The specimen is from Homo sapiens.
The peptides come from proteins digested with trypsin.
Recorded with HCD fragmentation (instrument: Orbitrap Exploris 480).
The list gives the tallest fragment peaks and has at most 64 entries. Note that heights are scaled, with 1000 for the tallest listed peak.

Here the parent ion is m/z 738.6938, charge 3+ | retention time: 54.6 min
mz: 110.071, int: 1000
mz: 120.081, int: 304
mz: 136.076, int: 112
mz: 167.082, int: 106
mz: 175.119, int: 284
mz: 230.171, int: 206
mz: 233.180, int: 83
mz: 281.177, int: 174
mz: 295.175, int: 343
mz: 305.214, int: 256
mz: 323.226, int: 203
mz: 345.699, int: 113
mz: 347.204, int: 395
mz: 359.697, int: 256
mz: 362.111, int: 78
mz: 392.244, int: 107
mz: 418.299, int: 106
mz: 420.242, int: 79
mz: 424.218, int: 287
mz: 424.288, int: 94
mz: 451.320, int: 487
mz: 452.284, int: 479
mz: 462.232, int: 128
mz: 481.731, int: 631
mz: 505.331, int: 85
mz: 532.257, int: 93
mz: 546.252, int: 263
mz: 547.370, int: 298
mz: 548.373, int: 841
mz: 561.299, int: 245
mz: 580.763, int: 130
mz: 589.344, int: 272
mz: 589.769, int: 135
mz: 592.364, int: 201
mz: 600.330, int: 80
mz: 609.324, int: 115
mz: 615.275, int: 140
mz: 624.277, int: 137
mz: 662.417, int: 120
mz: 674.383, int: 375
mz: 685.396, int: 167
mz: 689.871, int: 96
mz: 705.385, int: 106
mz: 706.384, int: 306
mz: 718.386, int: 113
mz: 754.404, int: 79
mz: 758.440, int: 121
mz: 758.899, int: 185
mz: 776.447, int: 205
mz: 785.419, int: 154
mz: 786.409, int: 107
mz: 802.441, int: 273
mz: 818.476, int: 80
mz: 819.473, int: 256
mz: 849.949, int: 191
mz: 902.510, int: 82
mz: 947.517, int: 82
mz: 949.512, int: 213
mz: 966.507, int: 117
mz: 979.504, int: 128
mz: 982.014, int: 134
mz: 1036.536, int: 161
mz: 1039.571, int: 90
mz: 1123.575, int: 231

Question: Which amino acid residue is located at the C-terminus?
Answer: The residue is arginine (R).

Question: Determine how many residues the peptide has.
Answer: It contains 16 residues.

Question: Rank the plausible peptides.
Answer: (+304.21)-FHEEDESSFQLVDTAR
Confidence: 0.99

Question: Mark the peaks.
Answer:
* 110.071 = imm H
* 481.731 = b5 2+
* 452.284 = b1
* 347.204 = y3
* 674.383 = y6
* 295.175 = b2 2+
* 120.081 = imm F
* 424.218 = b4 2+
* 175.119 = y1
* 802.441 = y7
* 589.344 = b2
* 546.252 = b6 2+
* 305.214 = whole tag
* 359.697 = b3 2+
* 561.299 = y5
* 1123.575 = y10
* 949.512 = y8
* 1036.536 = y9
* 785.419 = y7-NH3
* 624.277 = b8-H2O 2+
* 589.769 = b7 2+
* 580.763 = b7-H2O 2+
* 462.232 = y4
* 718.386 = b3
* 424.288 = a1

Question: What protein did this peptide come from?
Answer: Eukaryotic translation initiation factor 3 subunit D (EIF3D, O15371), residues 72 to 87.

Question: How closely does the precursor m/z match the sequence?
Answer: The error is +1.6 ppm relative to the theoretical m/z of 738.6927.